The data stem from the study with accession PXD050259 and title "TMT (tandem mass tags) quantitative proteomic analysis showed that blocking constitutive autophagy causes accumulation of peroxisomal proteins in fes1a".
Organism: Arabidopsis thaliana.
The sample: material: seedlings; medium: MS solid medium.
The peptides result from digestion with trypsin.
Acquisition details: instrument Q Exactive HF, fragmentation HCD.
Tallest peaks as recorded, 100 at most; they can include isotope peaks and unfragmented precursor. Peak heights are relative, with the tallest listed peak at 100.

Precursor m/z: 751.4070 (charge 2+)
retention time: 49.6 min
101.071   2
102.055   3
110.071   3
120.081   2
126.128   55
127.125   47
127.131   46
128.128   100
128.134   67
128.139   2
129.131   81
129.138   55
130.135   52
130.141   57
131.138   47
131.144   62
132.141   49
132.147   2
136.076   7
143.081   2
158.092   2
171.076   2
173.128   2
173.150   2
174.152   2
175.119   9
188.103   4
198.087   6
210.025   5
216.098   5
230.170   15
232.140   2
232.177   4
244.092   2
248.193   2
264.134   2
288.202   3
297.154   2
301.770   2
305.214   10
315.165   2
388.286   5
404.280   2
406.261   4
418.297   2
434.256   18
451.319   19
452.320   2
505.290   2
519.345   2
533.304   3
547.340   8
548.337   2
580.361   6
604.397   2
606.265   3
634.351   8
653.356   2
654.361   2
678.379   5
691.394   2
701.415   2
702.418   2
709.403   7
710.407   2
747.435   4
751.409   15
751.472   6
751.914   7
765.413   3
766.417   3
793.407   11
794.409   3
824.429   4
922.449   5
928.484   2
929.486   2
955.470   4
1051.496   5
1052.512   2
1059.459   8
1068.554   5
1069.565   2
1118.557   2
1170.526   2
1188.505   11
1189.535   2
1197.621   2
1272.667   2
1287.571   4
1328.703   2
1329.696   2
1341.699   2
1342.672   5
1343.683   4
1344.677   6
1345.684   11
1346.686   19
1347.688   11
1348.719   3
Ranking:
#1 [+304.2071]-ELMDEEK[+304.2071] [high]
Precursor error: +0.2 ppm
Precursor neutral mass: 1500.799 Da
Peak assignments: 451.319 y1, 580.361 y2, 709.403 y3, 824.429 y4, 955.470 y5, 1068.554 y6, 434.256 b1, 547.340 b2, 678.379 b3, 793.407 b4, 922.449 b5, 1051.496 b6, 691.394 y3-H2O, 406.261 a1, 519.345 a2, 765.413 a4, 751.409 precursor++, 102.055 imm E, 305.214 tag ion, 126.128 tag reporter, 127.125 tag reporter, 127.131 tag reporter, 128.128 tag reporter, 128.134 tag reporter, 128.139 tag reporter, 129.131 tag reporter, 129.138 tag reporter, 130.135 tag reporter, 130.141 tag reporter, 131.138 tag reporter, 131.144 tag reporter, 132.141 tag reporter, 132.147 tag reporter, 452.320 y1 M+1, 710.407 y3 M+1, 751.914 precursor++ M+1, 766.417 a4 M+1, 794.409 b4 M+1, 1069.565 y6 M+1